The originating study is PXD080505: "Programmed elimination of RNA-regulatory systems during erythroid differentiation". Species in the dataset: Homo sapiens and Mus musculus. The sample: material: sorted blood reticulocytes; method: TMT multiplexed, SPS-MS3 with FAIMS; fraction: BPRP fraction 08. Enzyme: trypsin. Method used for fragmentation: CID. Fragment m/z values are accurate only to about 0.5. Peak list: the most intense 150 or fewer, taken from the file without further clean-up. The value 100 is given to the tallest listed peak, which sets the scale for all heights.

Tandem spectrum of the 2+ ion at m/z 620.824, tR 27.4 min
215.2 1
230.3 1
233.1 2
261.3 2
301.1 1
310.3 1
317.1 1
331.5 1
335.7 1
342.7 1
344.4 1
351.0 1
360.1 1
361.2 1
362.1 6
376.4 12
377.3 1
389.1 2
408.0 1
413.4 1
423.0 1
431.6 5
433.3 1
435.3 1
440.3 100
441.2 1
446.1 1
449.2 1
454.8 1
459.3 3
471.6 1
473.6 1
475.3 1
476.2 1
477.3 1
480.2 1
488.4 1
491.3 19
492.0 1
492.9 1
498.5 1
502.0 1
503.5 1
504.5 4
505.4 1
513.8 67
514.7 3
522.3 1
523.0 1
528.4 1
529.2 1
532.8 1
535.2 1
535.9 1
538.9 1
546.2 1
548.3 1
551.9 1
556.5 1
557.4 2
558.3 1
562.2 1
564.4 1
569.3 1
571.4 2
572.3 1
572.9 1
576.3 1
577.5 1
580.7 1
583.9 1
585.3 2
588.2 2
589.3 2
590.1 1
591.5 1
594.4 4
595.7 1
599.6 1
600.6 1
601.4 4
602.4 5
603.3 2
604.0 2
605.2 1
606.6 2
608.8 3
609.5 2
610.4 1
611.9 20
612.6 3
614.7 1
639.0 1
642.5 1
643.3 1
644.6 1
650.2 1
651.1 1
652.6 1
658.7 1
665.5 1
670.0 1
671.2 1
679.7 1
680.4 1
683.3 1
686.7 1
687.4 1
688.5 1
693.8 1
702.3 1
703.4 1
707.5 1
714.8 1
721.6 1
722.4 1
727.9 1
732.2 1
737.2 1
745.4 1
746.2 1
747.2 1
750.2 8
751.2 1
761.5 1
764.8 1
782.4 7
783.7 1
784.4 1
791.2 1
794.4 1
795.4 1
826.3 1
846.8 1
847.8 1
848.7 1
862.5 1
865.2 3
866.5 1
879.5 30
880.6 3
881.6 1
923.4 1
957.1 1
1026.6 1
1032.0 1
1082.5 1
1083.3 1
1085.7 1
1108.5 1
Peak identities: y(1) = 376.4, y(2) = 491.3, y(4) = 782.4, y(5) = 879.5, y(5)++ = 440.3, y(6)++ = 513.8, b(3) = 362.1, b(4) = 459.3, b(6) = 750.2, b(7) = 865.2, y(3)-H2O = 601.4, y(3)-NH3 = 602.4, a(5) = 594.4, prec-H2O++ = 611.9, y(1) iso1 = 377.3, y(3)-NH3 iso1 = 603.3, b(6) iso1 = 751.2, y(5) iso1 = 880.6
Assignment: VDFPYQDK(tmt)
Est. probability: 99%
Could also be: -
Molecular formula: C55[13C]4H86N11[15N]O17
Calculated monoisotopic mass: 1239.6338 Da
Backbone bonds with an ion: 5 of 7
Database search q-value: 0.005
Measured neutral mass: 1239.633 Da